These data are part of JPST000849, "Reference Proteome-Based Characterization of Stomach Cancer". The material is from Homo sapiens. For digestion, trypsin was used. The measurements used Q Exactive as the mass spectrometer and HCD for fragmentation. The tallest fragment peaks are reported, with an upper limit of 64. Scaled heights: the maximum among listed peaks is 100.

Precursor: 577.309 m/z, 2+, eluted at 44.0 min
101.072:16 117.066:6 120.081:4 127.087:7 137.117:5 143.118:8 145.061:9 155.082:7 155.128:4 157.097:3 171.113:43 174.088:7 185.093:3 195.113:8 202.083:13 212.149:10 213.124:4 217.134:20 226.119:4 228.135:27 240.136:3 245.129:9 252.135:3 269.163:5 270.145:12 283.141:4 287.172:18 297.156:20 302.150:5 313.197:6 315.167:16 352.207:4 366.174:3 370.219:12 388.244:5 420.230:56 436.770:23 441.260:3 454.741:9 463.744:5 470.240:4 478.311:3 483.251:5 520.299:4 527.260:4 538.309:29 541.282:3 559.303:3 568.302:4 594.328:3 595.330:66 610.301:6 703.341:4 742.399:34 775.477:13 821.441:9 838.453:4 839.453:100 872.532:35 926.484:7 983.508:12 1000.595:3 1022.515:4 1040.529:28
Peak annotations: 839.453 (y9), 595.330 (y7), 420.230 (y9++), 171.113 (b2), 742.399 (y8), 538.309 (y6), 1040.529 (y12), 228.135 (b3), 297.156 (b4-H2O), 217.134 (internal-PF-CO), 287.172 (a4), 315.167 (b4), 202.083 (internal-GGS), 370.219 (y4), 983.508 (y11), 212.149 (y2), 145.061 (internal-GS), 245.129 (internal-PF), 821.441 (y9-H2O), 454.741 (y10-H2O++), 143.118 (a2), 155.082 (internal-GP), 127.087 (internal-GP-CO), 926.484 (y10), 313.197 (y3), 117.066 (internal-GS-CO), 463.744 (y10++), 137.117 (y1-H2O), 302.150 (internal-PFG), 483.251 (y11-H2O++), 226.119 (internal-GPA), 470.240 (internal-PFGPA), 155.128 (y1), 520.299 (y6-H2O), 1022.515 (y12-H2O), 568.302 (parent-H2O++), 283.141 (internal-GPAG), 120.081 (F immonium), 352.207 (y4-H2O), 527.260 (internal-PFGPAG), 157.097 (internal-SP-CO), 441.260 (y5), 185.093 (internal-SP), 541.282 (b6-H2O)
Match: LGGSPFGPAGTGK[Label:13C(6)15N(2)]
Conf.: firm, 99%
Chemical formula: C45[13C]6H80N12[15N]2O16 | Monoisotopic mass: 1152.6019 Da | Explained intensity: 80% | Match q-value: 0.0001 | Precursor neutral mass: 1152.603 Da